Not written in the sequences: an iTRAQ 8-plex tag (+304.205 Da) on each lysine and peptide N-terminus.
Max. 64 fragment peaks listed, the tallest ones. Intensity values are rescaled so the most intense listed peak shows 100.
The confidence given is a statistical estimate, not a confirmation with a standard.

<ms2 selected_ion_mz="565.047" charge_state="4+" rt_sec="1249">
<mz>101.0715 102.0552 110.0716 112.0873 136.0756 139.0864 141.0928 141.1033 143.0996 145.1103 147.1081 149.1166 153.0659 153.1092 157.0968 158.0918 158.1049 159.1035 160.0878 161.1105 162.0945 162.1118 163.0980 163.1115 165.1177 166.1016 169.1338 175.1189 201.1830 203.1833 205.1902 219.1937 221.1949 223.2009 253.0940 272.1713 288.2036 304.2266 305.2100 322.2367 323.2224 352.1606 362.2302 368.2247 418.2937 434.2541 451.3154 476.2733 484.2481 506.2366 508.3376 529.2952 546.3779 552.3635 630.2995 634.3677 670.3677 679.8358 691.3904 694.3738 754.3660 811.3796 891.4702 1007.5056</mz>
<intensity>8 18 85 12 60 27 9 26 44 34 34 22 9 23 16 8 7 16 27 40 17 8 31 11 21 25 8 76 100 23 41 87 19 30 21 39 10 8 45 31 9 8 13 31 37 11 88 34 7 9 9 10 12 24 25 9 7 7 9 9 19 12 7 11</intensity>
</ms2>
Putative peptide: GNYDGPVHDVISM[Oxidation]TK [0.99]
Mods: oxidation on M13; Chemical formula: C84[13C]14H157N25[15N]2O31S; Calculated monoisotopic mass: 2256.1670 Da; Explained intensity: 27%; Cleavages seen: 9 of 14; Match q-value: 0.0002; Protein match: Dihydropyrimidinase like 4 (A0A3Q1FNV8); Species: Acanthochromis polyacanthus; Residues the ladder does not order: Y3-D4, P6-V7, H8-D9, I11-M13
Peak assignments:
451.3154	y1+
552.3635	y2+
362.2302	b1+
476.2733	b2+
754.3660	b4+
811.3796	b5+
1007.5056	b7+
630.2995	b9++
679.8358	b10++
352.1606	int. VHD
110.0716	imm(H)
136.0756	imm(Y)
305.2100	intact tag

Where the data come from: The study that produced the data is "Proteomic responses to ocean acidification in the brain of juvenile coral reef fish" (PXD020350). The sample is from Acanthochromis polyacanthus. Sample conditions: material: whole brain; time: juvenile, 5 weeks old; extract: protein, tryptic peptides, SCX fractionated; mixed channels: control and elevated CO2 (short-term, long-term, inter-generational) for sensitive and tolerant parental phenotypes. The enzyme used for digestion was trypsin. The spectra were recorded on Q Exactive HF.